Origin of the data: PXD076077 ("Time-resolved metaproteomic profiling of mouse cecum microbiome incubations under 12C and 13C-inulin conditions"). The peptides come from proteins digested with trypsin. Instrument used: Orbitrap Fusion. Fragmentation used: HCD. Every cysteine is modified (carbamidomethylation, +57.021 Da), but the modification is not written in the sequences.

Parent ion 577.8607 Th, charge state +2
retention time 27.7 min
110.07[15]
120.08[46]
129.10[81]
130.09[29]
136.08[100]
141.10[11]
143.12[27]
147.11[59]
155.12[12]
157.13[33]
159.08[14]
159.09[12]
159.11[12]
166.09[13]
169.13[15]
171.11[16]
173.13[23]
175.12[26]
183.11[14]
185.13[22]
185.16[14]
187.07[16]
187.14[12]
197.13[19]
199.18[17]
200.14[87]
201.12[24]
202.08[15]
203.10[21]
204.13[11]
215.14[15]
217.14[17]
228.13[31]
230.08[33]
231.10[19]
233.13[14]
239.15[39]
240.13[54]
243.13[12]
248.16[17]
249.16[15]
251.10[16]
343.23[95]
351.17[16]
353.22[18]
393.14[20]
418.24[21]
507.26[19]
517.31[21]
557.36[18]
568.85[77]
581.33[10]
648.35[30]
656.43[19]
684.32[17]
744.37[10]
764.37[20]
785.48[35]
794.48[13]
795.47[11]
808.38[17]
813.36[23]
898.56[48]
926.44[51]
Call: QKIEVTIPVK (confidence 99%)
Elemental formula: C53H95N13O15
Calculated monoisotopic mass: 1153.7071 Da
Error: -0.2 ppm
Bond coverage: 6 of 9
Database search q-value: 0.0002
Marked peaks:
- 129.10: y1-H2O
- 130.09: y1-NH3
- 147.11: y1
- 239.15: b2-H2O
- 240.13: b2-NH3
- 343.23: y3
- 353.22: b3-NH3
- 557.36: y5
- 568.85: prec-H2O 2+
- 581.33: b5-NH3
- 656.43: y6
- 785.48: y7
- 794.48: b7-H2O
- 898.56: y8